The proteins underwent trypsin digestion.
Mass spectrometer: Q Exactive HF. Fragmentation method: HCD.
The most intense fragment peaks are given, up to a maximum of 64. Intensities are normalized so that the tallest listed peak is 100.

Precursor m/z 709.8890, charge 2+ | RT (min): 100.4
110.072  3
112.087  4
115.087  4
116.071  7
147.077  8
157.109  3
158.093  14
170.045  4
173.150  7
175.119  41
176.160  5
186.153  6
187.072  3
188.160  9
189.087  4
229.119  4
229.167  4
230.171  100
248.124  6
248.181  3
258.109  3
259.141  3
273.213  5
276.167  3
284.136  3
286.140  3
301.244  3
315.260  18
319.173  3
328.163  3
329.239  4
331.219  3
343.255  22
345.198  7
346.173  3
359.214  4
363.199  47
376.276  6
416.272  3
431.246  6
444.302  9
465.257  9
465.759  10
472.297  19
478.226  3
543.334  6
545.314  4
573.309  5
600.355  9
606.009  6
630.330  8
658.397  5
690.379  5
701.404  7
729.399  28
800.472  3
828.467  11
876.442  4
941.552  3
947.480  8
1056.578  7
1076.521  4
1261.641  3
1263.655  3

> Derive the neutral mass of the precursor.
A neutral mass of 1417.763 Da follows from (m/z − 1.00728) × 2.

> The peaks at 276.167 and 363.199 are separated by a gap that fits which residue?
The peaks are 87.032 apart, matching serine (S) with residue mass 87.032.

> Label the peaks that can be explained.
175.119: y1 +R, 276.167: y2 +T, 363.199: y3 +S, 478.226: y4 +D, 690.379: y6 +VI, 876.442: y8 +GE, 947.480: y9 +A, 1076.521: y10 +E, 343.255: b1 +[TMT6plex]-L, 472.297: b2 +E, 543.334: b3 +A, 600.355: b4 +G, 729.399: b5 +E, 828.467: b6 +V, 941.552: b7 +I, 1056.578: b8 +D, 157.109: y1-H2O, 158.093: y1-NH3, 259.141: y2-NH3, 346.173: y3-NH3, 315.260: a1, 444.302: a2, 701.404: a5, 800.472: a6, 187.072: int. GE, 189.087: int. ST, 229.119: int. EV, 258.109: int. EAG, 286.140: int. GEV, 112.087: imm(R-NH3), 230.171: cleaved tag

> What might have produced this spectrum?
[TMT6plex]-LEAGEVIDSTR [0.99]

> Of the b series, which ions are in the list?
b1, b2, b3, b4, b5, b6, b7 and b8.

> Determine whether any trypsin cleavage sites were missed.
It has none.

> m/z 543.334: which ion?
m/z 543.334 is b3: the first 3 residues (LEA), charge 1+.